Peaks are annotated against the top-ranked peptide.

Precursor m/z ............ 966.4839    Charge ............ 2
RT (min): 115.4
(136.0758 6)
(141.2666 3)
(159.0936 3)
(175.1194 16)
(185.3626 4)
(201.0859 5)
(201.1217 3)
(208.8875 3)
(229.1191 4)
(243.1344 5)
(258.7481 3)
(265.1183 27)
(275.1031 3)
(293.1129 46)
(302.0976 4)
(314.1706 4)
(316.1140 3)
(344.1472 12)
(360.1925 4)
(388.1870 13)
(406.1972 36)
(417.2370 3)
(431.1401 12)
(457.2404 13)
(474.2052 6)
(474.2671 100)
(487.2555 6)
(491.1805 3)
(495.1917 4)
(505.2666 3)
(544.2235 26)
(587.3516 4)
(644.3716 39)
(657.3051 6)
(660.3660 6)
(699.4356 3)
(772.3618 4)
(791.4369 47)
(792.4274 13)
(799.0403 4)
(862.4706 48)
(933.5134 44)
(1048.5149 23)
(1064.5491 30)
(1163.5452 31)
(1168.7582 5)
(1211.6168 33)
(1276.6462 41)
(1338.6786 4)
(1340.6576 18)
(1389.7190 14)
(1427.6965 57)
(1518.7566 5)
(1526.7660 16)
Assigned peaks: y1 (175.1194); y4 (474.2671); y5 (587.3516); y6 (644.3716); y7 (791.4369); y8 (862.4706); y9 (933.5134); y10 (1064.5491); y11 (1211.6168); y12 (1340.6576); y13 (1427.6965); y14 (1526.7660); b2 (293.1129); b3 (406.1972); b4 (505.2666); y3-NH3 (360.1925); y4-NH3 (457.2404); b2-H2O (275.1031); b3-H2O (388.1870); b4-H2O (487.2555); a2 (265.1183); int(SEFM) (495.1917); imm Y (136.0758)
Suggested sequence: EYLVSEFMAAFGIPTTR
How sure: confident, 99%
Calculated mass: 1930.9499 Da; Intensity explained: 70%; Backbone bonds with an ion: 13 of 16; Protein: Protein nucleotidyltransferase YdiU (ydiU, A1B9D0); Position in protein: 131-147; Taxon: Paracoccus denitrificans; Observed mass: 1930.953 Da; Stretches of unproven order: E1-Y2, P14-T16

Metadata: Taxon: Paracoccus denitrificans SD1. Recorded for this sample: material: cells. Protein cleavage by trypsin. Recorded with HCD fragmentation (instrument: Orbitrap Exploris 480).